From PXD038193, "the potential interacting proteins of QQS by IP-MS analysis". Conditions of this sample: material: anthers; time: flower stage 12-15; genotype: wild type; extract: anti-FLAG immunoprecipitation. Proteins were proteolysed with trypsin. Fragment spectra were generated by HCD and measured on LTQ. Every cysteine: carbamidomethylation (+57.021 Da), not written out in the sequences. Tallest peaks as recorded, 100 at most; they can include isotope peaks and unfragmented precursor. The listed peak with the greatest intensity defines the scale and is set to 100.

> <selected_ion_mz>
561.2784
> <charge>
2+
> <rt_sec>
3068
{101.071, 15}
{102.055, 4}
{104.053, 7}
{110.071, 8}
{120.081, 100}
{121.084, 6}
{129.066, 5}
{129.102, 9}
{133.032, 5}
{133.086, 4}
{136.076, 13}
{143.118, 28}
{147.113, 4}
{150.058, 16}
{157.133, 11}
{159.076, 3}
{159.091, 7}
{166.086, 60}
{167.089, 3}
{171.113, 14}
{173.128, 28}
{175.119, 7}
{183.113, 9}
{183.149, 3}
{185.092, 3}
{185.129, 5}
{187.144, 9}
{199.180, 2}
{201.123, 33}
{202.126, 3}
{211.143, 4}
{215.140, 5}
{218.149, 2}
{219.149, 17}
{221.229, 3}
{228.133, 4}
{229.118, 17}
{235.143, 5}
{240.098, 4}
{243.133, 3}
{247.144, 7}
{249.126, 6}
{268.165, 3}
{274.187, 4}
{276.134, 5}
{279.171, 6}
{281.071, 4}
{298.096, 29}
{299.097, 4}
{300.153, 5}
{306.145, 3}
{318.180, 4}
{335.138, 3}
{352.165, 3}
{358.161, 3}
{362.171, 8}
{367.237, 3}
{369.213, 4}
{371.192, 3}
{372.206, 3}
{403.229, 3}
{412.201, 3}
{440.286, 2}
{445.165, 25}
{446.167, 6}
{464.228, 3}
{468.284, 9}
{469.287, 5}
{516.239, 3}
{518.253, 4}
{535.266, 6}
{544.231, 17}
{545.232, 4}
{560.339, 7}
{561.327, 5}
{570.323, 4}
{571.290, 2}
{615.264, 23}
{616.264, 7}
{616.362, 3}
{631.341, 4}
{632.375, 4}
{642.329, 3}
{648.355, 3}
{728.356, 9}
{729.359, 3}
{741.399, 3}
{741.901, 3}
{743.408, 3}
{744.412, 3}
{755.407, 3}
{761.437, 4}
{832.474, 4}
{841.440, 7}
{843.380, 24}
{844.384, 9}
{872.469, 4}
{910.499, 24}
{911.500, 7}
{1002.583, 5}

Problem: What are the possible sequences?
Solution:
* CHFVAIDIF, firm, 99%

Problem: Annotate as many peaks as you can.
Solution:
m/z 120.081: Imm-F
m/z 166.086: y1
m/z 298.096: b2
m/z 445.165: b3
m/z 843.380: b7
m/z 615.264: b5
m/z 544.231: b4
m/z 844.384: b7 13C
m/z 728.356: b6
m/z 110.071: Imm-H
m/z 616.264: b5 13C
m/z 279.171: y2
m/z 121.084: Imm-F 13C
m/z 446.167: b3 13C
m/z 300.153: AID internal
m/z 318.180: FVA internal
m/z 545.232: b4 13C
m/z 299.097: b2 13C
m/z 729.359: b6 13C
m/z 516.239: a4
m/z 167.089: y1 13C

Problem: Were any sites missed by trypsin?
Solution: No missed cleavages.

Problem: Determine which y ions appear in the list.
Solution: y1 and y2.